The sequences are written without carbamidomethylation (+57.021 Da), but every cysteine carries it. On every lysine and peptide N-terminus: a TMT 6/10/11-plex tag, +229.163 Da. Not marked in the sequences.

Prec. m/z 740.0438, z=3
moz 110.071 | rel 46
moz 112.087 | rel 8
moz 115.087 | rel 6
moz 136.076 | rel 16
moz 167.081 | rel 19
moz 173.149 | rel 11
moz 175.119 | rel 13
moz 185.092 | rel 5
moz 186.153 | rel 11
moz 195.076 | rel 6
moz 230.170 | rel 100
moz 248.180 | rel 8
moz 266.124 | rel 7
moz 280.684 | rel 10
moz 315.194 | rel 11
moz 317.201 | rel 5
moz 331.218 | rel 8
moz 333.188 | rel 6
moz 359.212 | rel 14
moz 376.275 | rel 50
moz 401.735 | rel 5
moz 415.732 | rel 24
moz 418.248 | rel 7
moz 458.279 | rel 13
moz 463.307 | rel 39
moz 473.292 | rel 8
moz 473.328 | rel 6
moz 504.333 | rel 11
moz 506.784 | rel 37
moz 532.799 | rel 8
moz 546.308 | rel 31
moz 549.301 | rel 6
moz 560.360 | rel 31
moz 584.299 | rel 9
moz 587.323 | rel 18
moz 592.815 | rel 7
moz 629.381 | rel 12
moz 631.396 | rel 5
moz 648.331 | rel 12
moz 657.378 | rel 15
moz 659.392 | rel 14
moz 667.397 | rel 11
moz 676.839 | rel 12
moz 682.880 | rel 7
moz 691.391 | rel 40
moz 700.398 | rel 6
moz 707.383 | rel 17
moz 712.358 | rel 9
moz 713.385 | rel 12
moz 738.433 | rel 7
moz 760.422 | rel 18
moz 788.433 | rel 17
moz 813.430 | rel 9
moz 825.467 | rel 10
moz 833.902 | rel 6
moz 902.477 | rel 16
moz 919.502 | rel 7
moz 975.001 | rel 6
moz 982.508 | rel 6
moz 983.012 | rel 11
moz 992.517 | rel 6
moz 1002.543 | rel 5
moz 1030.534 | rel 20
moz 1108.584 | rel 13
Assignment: EVESRLS[+79.9663]PGESAYQK, 99%
PTMs: phosphorylation on S7 | Precursor error: +0.5 ppm | Bonds covered: 10 of 14 | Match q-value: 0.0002 | From protein: Phostensin (PPP1R18, Q6NYC8) | Residues: 218-232 | Order not shown by the fragments: S4-R5, L6-S7, P8-E10
Peak annotations:
moz 110.071 | rel 46 | id unassigned
moz 112.087 | rel 8 | id imm. R-NH3
moz 115.087 | rel 6 | id unassigned
moz 136.076 | rel 16 | id imm. Y
moz 167.081 | rel 19 | id unassigned
moz 173.149 | rel 11 | id unassigned
moz 175.119 | rel 13 | id unassigned
moz 185.092 | rel 5 | id unassigned
moz 186.153 | rel 11 | id unassigned
moz 195.076 | rel 6 | id unassigned
moz 230.170 | rel 100 | id intact tag
moz 248.180 | rel 8 | id unassigned
moz 266.124 | rel 7 | id unassigned
moz 280.684 | rel 10 | id unassigned
moz 315.194 | rel 11 | id unassigned
moz 317.201 | rel 5 | id unassigned
moz 331.218 | rel 8 | id a1
moz 333.188 | rel 6 | id unassigned
moz 359.212 | rel 14 | id b1
moz 376.275 | rel 50 | id y1
moz 401.735 | rel 5 | id unassigned
moz 415.732 | rel 24 | id b5 2+
moz 418.248 | rel 7 | id unassigned
moz 458.279 | rel 13 | id b2
moz 463.307 | rel 39 | id unassigned
moz 473.292 | rel 8 | id unassigned
moz 473.328 | rel 6 | id unassigned
moz 504.333 | rel 11 | id y2
moz 506.784 | rel 37 | id b7-H3PO4 2+
moz 532.799 | rel 8 | id unassigned
moz 546.308 | rel 31 | id unassigned
moz 549.301 | rel 6 | id unassigned
moz 560.360 | rel 31 | id unassigned
moz 584.299 | rel 9 | id unassigned
moz 587.323 | rel 18 | id b3
moz 592.815 | rel 7 | id unassigned
moz 629.381 | rel 12 | id unassigned
moz 631.396 | rel 5 | id unassigned
moz 648.331 | rel 12 | id unassigned
moz 657.378 | rel 15 | id unassigned
moz 659.392 | rel 14 | id unassigned
moz 667.397 | rel 11 | id y3
moz 676.839 | rel 12 | id unassigned
moz 682.880 | rel 7 | id unassigned
moz 691.391 | rel 40 | id unassigned
moz 700.398 | rel 6 | id unassigned
moz 707.383 | rel 17 | id parent-H3PO4 3+
moz 712.358 | rel 9 | id unassigned
moz 713.385 | rel 12 | id unassigned
moz 738.433 | rel 7 | id y4
moz 760.422 | rel 18 | id unassigned
moz 788.433 | rel 17 | id unassigned
moz 813.430 | rel 9 | id b5-NH3
moz 825.467 | rel 10 | id y5
moz 833.902 | rel 6 | id unassigned
moz 902.477 | rel 16 | id unassigned
moz 919.502 | rel 7 | id unassigned
moz 975.001 | rel 6 | id unassigned
moz 982.508 | rel 6 | id unassigned
moz 983.012 | rel 11 | id unassigned
moz 992.517 | rel 6 | id unassigned
moz 1002.543 | rel 5 | id unassigned
moz 1030.534 | rel 20 | id unassigned
moz 1108.584 | rel 13 | id y8

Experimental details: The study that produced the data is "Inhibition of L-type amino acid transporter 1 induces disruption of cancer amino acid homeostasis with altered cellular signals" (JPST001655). The specimen is from Homo sapiens. Sample conditions: material: biliary tract cancer cells; strain: KKU-100; time: 15 min; extract: Fe(III)-IMAC phosphopeptide enrichment. Proteolysis: trypsin. Acquired on Q Exactive.